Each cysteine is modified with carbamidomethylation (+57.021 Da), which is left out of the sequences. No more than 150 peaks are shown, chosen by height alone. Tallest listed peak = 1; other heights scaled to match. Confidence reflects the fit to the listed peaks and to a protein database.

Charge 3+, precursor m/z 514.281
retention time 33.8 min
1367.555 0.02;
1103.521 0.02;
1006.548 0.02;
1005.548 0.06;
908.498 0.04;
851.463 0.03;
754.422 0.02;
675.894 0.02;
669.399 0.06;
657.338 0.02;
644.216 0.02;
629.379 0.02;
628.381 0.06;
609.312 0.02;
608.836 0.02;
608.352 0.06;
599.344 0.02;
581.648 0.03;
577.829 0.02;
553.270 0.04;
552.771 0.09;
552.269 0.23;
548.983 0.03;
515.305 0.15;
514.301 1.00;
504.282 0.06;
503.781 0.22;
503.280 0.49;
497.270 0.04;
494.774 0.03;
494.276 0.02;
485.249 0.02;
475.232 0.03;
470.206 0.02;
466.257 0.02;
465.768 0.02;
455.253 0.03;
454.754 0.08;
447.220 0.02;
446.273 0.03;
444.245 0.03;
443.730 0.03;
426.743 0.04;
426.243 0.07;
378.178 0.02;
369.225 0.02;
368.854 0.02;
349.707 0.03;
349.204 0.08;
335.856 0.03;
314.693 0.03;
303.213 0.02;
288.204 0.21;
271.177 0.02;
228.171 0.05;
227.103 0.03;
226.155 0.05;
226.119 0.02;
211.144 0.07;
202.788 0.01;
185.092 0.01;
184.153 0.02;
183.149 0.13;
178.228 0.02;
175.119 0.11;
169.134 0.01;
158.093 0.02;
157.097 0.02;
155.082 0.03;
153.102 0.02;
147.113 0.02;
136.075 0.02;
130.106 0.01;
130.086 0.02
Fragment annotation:
503.280	y10-98(2+)
552.269	y10(2+)
503.781	y10-98(2+) iso1
175.119	y1
552.771	y10(2+) iso1
454.754	y9-98(2+)
349.204	y6-98(2+)
426.243	y8-98(2+)
211.144	b2-17
628.381	y5
504.282	y10-98(2+) iso2
1005.548	y10-98
608.352	y12-98(2+)
228.171	b2
426.743	y8-98(2+) iso1
908.498	y9-98
553.270	y10(2+) iso2
314.693	y5(2+)
851.463	y8-98
227.103	internal PE
155.082	internal PG
349.707	y6-98(2+) iso1
455.253	y9-98(2+) iso1
475.232	y8(2+)
1103.521	y10
657.338	y12(2+)
1006.548	y10-98 iso1
754.422	y7-98
629.379	y5 iso1
158.093	y1-17
303.213	y2
Suggested sequence: KVPLPGPGS[+79.9663]PEVKR (prob. 99%)
Share of listed intensity explained: 48% | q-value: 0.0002 | Measured neutral mass: 1539.821 Da | Residues whose order the peaks leave open: K1-V2, P3-L4, P5-G6, P7-S9, P10-V12

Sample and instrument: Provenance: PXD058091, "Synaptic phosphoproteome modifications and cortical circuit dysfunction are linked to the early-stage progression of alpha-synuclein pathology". Origin (species): Mus musculus. The digesting enzyme was trypsin. The instrument was Orbitrap Fusion Lumos, and the fragmentation method was HCD.